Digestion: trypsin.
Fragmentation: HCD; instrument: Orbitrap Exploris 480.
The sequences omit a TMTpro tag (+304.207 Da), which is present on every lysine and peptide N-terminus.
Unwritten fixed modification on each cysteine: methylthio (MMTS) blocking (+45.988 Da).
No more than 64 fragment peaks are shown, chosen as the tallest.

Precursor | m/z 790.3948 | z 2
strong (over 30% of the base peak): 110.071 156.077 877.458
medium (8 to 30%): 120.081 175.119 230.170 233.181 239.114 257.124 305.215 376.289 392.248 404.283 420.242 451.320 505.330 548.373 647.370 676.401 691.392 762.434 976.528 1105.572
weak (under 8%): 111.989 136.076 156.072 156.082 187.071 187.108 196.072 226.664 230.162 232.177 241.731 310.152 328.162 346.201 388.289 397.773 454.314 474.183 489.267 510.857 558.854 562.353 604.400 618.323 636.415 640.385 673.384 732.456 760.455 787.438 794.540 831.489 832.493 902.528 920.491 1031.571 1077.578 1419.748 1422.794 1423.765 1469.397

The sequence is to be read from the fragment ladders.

From precursor m/z 790.3948 and charge 2+, the neutral mass comes to 1578.775 Da.

y series (read from the C-terminus; start 19.018, water plus a proton):
y1 156.077: +137.059 = H
y2 257.124: +101.047 = T
y3 328.162: +71.038 = A
The last y ion falls 1251.62 short of MH+, which corresponds to an unresolved gap

Beginning at a proton (1.007), read the b ions from the N-terminus:
b1 404.283: +403.276 = V with the terminal +304.21
b2 505.330: +101.047 = T
b3 562.353: +57.023 = G
b4 691.392: +129.039 = E
b5 762.434: +71.042 = A
b6 877.458: +115.024 = D
b7 976.528: +99.070 = V
b8 1105.572: +129.044 = E

The complement of y 328.162 lies 147.06 from b 1105.572: F

VTGEADVEFATH is the matched peptide, and its calculated mass is 1578.785 Da.

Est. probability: 99%
Annotation: imm. H (110.071), imm. F (120.081), y1 (156.077), internal GE (187.071), y2-H2O (239.114), y2 (257.124), whole tag (305.215), y3-H2O (310.152), y3 (328.162), a1 (376.289), b1 (404.283), b2 (505.330), b3 (562.353), b4-H2O (673.384), b4 (691.392), b5 (762.434), b6 (877.458), b7 (976.528), a8 (1077.578), b8 (1105.572)